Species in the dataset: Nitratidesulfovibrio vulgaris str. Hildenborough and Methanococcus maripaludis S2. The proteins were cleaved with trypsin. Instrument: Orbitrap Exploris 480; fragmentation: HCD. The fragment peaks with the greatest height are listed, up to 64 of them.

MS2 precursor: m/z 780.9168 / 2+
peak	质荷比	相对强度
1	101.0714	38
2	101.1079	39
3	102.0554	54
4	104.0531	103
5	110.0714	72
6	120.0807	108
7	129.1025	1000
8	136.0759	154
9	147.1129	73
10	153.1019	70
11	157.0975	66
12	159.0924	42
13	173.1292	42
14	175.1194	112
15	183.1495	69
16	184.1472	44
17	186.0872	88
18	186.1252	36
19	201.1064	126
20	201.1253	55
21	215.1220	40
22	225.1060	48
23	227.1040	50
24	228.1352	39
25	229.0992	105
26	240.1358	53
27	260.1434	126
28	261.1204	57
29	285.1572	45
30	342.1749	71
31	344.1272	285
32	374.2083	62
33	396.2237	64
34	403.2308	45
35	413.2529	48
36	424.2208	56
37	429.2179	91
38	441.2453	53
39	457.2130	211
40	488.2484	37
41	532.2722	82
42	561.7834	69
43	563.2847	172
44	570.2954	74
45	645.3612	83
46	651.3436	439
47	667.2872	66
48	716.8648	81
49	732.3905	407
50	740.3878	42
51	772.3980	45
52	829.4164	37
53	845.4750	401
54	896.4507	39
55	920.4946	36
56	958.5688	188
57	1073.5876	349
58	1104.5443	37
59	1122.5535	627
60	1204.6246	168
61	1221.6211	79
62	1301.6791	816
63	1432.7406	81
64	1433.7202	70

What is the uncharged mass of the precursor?
1559.819 Da, the result of (m/z minus 1.00728) times 2.

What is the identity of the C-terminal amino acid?
Arginine, written R.

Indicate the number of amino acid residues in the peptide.
It has 13 residues.

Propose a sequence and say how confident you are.
KMPMDIISLEVER (99%)

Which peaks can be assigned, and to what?
y(1) 175.1194, y(3) 403.2308, y(4) 532.2722, y(5) 645.3612, y(6) 732.3905, y(7) 845.4750, y(9) 1073.5876, y(10) 1204.6246, y(11) 1301.6791, y(11)^2+ 651.3436, y(12)^2+ 716.8648, b(2) 260.1434, a(1) 101.1079, prec-17^2+ 772.3980, int IS-28 173.1292, int MP-28 201.1064, int IS 201.1253, int MP 229.0992, int PMD 344.1272, int PMDI 457.2130, int PMDII 570.2954, immonium E 102.0554, immonium M 104.0531
Likely interfering peptide: GVGQVPEIMQFTEK, 2+, precursor 781.90. Ions: y(1) 147.1129, b(2) 157.0975, b(5) 441.2453, y(7) 896.4507, y(9) 1122.5535, y(10) 1221.6211